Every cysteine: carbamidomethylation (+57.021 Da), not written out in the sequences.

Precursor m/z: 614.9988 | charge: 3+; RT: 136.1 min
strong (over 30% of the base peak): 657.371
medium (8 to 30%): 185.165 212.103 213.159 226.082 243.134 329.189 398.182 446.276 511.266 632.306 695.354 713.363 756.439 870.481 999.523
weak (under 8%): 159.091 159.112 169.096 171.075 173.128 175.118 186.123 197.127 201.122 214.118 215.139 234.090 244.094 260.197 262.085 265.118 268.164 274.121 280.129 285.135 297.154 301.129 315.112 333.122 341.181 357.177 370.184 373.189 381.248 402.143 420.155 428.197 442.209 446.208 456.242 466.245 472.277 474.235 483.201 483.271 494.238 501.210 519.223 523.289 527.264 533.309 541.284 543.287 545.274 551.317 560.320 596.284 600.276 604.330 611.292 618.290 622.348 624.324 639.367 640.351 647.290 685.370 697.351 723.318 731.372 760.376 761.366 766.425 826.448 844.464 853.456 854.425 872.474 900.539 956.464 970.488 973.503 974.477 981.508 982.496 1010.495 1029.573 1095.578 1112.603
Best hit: VICTASVIENVPNWLK
Confidence: very strong
Also possible: none
Calculated mass: 1841.9710 Da | Precursor error: +2.0 ppm | Share of listed intensity explained: 73% | Backbone bonds with an ion: 13 of 15 | Source protein: Ribonuclease PH (rph, O67069) | Species: Aquifex aeolicus | Observed mass: 1841.975 Da
Ions assigned:
| m/z | ion |
|---|---|
| 159.091 | Imm-W |
| 185.165 | a2 |
| 186.123 | int. NV-CO |
| 197.127 | int. VP |
| 212.103 | int. PN |
| 213.159 | b2 |
| 214.118 | int. NV |
| 215.139 | int. IE-CO |
| 226.082 | int. EN-H2O |
| 234.090 | int. CT-CO |
| 243.134 | int. IE |
| 244.094 | int. EN |
| 260.197 | y2 |
| 262.085 | int. CT |
| 274.121 | int. IC |
| 301.129 | int. NW |
| 315.112 | int. CTA-H2O |
| 329.189 | y5(2+) |
| 333.122 | int. CTA |
| 357.177 | int. IEN |
| 373.189 | b3 |
| 398.182 | int. PNW |
| 420.155 | int. CTAS |
| 446.208 | int. ICTA |
| 446.276 | y3 |
| 456.242 | int. VIEN |
| 474.235 | b4 |
| 511.266 | int. PNWL |
| 527.264 | b5-H2O |
| 543.287 | y4-NH3 |
| 545.274 | b5 |
| 560.320 | y4 |
| 632.306 | b6 |
| 657.371 | y5 |
| 685.370 | y12(2+) |
| 713.363 | b7-H2O |
| 731.372 | b7 |
| 756.439 | y6 |
| 826.448 | b8-H2O |
| 844.464 | b8 |
| 853.456 | y7-NH3 |
| 870.481 | y7 |
| 973.503 | b9 |
| 981.508 | y8-H2O |
| 982.496 | y8-NH3 |
| 999.523 | y8 |
| 1095.578 | y9-NH3 |
| 1112.603 | y9 |

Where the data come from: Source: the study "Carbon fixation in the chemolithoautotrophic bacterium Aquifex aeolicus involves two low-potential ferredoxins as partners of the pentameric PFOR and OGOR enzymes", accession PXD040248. The biological material was derived from Aquifex aeolicus. Conditions of this sample: strain: VF5; material: cells; medium: SME mineral medium with thiosulfate under H2/CO2; time: late exponential phase; extract: total protein extract (5% SDS), S-Trap digestion. Cleavage enzyme: trypsin. Fragmentation was carried out by HCD, with Q Exactive as the instrument.